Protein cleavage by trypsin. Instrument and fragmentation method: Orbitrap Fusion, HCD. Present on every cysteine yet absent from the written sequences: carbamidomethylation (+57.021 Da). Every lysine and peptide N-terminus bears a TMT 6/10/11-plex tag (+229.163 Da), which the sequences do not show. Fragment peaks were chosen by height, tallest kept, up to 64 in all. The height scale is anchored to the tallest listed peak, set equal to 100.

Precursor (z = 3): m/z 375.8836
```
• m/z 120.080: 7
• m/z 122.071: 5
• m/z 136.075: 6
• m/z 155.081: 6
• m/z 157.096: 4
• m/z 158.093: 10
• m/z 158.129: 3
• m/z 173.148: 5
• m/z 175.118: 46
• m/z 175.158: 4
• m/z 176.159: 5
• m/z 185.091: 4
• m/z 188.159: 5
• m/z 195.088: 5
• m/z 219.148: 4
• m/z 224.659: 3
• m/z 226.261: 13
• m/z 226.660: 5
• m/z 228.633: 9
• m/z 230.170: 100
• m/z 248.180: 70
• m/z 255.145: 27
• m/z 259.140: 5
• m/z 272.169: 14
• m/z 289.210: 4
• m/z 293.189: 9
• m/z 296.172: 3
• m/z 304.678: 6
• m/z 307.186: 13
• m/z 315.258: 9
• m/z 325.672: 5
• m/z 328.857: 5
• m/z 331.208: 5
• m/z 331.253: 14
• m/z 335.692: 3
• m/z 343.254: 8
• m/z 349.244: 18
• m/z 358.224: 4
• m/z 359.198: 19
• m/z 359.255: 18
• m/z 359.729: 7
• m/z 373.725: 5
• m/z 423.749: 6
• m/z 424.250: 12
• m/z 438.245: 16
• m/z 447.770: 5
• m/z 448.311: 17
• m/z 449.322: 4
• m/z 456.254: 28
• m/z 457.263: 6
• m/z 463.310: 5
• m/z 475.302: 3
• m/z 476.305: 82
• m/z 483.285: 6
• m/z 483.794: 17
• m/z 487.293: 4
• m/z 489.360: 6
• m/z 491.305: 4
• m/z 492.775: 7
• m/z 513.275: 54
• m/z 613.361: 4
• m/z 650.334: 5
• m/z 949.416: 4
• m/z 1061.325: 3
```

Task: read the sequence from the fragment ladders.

Precursor m/z = 375.8836, charge = 3+, neutral mass = 1124.629 Da.

With water plus a proton (19.018) as the starting point, the y ladder from the C-terminus reads:
y1 175.118: +156.100 = R
y2 272.169: +97.051 = P
y3 359.198: +87.029 = S
y4 456.254: +97.056 = P
y5 513.275: +57.021 = G
y6 650.334: +137.059 = H
Remainder from the last y ion to MH+: 475.30 = maybe F + V, after taking off the terminal +229.16; order not shown

b series, read from the N-terminus, beginning at a proton (1.007):
b2 476.305: +475.298 = maybe F + V, after taking off the terminal +229.16; order not shown
b3 613.361: +137.056 = H

Sequence with mass gaps: [475.298]HGPSPR.

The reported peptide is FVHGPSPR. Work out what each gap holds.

[TMT6plex]-FV accounts for the 475.298 gap (calc. 475.300).
Whole peptide: calculated 1124.629 Da, measured 1124.629.

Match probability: 99%
Marked peaks: immonium F (120.080), internal GP (155.081), internal PS-28 (157.096), y1-17 (158.093), y1 (175.118), internal PS (185.091), internal HG (195.088), y4^2+ (228.633), cleaved tag (230.170), y2-17 (255.145), y2 (272.169), b3^2+ (307.186), y6^2+ (325.672), b4^2+ (335.692), a1 (349.244), y3 (359.198), y4-18 (438.245), a2 (448.311), y4 (456.254), b2 (476.305), y5 (513.275), b3 (613.361), y6 (650.334)